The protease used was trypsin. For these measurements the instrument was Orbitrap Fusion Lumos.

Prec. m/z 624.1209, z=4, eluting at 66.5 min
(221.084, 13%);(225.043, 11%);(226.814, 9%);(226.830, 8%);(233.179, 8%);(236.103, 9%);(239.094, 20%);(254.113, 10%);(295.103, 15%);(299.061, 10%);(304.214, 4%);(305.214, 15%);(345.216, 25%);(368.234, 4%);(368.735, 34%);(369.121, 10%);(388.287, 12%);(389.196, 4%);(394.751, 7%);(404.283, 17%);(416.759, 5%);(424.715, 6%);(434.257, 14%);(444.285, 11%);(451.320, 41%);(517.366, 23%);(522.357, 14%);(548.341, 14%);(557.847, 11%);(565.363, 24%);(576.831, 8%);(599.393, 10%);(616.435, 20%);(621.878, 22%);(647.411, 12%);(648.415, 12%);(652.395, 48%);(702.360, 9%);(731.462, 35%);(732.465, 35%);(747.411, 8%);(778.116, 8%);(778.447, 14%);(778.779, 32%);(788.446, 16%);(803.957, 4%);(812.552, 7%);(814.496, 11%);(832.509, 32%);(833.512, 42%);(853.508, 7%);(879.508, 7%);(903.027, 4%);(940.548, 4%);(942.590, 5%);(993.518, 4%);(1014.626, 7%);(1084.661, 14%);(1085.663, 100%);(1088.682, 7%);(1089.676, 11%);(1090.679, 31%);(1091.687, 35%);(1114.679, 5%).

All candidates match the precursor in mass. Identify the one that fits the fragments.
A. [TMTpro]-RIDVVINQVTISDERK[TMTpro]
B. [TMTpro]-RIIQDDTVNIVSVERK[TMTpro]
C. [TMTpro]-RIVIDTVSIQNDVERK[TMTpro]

The answer is A. Match counts for b and y ions: 13 for A, 4 for B and 4 for C.

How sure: secure
Fragment annotation:
451.320 y1
304.214 y2++
368.735 y3++
576.831 y7++
747.411 y10++
803.957 y11++
903.027 y13++
345.216 b3++
394.751 b4++
444.285 b5++
557.847 b7++
621.878 b8++
879.508 b13++
305.214 cleaved tag